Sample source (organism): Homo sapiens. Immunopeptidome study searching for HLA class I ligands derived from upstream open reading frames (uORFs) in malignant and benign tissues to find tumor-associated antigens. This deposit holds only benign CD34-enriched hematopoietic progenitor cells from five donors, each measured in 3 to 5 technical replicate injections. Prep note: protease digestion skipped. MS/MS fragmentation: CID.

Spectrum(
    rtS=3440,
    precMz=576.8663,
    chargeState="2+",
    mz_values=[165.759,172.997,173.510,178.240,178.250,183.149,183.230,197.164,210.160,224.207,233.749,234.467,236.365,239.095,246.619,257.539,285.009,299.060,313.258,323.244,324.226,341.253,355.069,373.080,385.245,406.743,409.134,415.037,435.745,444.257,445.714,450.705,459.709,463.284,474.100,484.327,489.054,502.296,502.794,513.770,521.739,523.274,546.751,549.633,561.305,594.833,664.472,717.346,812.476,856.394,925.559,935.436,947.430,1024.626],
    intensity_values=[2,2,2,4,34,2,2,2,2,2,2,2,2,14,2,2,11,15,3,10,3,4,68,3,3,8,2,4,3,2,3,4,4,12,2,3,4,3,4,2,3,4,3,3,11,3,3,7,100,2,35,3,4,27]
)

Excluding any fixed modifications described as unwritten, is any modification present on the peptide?
Modifications to report: none.

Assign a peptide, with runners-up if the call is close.
KVLPIIQRW
Probability correct: 99%
Other candidates: none

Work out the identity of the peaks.
210.160: b2-18
313.258: a3
323.244: b3-18
324.226: b3-17
341.253: b3
406.743: y6^2
463.284: y7^2
664.472: b6
812.476: y6
925.559: y7
1024.626: y8